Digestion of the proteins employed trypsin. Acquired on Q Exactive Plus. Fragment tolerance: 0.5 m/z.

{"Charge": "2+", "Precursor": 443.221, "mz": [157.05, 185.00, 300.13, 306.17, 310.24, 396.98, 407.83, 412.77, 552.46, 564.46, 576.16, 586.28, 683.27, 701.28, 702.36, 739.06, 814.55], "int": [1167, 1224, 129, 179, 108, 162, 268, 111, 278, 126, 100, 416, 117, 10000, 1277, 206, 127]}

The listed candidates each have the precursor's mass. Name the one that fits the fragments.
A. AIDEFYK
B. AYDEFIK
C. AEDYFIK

Option A: AIDEFYK. Per candidate, the matched b and y ions number 9 for A, 3 for B and 3 for C.

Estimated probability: 99%
Interpreted peaks:
157.05 → a2
185.00 → b2
300.13 → b3
310.24 → y2
407.83 → y6^2
576.16 → b5
586.28 → y4
701.28 → y5
702.36 → y5 iso1
739.06 → b6